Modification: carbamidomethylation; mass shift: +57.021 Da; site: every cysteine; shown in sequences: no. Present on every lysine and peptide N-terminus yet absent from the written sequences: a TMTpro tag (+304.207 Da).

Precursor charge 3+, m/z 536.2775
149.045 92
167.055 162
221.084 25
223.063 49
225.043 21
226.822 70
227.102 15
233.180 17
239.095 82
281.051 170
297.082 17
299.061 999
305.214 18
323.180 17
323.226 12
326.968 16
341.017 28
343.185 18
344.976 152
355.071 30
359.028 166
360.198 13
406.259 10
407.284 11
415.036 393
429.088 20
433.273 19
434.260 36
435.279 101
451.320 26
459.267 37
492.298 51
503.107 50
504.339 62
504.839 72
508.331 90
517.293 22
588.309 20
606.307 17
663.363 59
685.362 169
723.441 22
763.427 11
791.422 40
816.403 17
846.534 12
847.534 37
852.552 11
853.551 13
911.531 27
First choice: ETQQMPEVGQR
Match confidence: 0.90
Formula: C60[13C]7H112N18[15N]2O23S; Monoisotopic mass: 1605.8105 Da; Matched intensity: 13%; Bonds covered: 7 of 10; Measured neutral mass: 1605.811 Da
Fragment matches:
- cleaved tag, 305.214
- y6++, 343.185
- y3, 360.198
- a1, 406.259
- b1, 434.260
- y4, 459.267
- b2-H2O, 517.293
- y5, 588.309
- b3, 663.363
- y6, 685.362
- a4, 763.427
- b4, 791.422
- y7, 816.403

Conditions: The protease here was trypsin. Acquisition instrument: Orbitrap Fusion Lumos.